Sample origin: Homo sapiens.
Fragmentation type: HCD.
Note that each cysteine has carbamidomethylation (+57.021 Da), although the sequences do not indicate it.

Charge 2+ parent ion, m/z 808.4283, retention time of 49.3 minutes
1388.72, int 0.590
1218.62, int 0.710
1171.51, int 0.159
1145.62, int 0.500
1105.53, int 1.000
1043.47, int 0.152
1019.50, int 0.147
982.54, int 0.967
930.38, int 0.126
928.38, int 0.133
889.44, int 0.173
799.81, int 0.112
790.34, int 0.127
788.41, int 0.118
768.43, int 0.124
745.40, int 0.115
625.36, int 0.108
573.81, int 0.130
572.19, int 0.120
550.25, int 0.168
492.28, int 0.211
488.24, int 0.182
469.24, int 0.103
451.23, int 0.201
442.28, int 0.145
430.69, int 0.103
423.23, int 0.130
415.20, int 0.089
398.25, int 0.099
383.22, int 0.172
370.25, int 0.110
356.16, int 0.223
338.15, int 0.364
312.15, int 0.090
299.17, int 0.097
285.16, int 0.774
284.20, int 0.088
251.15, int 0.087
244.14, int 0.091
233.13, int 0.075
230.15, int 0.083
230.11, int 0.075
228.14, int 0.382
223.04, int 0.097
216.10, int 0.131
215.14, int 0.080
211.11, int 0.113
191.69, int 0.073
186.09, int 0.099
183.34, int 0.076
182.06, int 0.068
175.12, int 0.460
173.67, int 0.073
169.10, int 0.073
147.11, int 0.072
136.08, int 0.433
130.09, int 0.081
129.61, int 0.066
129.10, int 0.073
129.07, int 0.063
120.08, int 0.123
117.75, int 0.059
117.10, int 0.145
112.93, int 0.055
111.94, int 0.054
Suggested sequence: VQGLLSETYLEAHR
Estimated confidence: near certain
Modifications: none; Molecular formula: C71H114N20O23; Theoretical neutral mass: 1614.8366 Da; Precursor error: +3.4 ppm; Organism: Homo sapiens; Order not fixed by the main ion series: V1-Q2, S6-T8, Y9-E11, A12-H13
Labelled peaks:
| m/z | ion |
|---|---|
| 1105.53 | y9 |
| 285.16 | b3 |
| 1218.62 | y10 |
| 1388.72 | y12 |
| 175.12 | y1 |
| 136.08 | immonium Y |
| 228.14 | b2 |
| 338.15 | int(EAH) |
| 451.23 | int(LEAH) |
| 383.22 | y3 |
| 788.41 | y6 |
| 211.11 | b2-17 |
| 370.25 | a4 |
| 186.09 | int(QG) |
| 398.25 | b4 |
| 299.17 | int(QGL) |
| 284.20 | int(GLL) |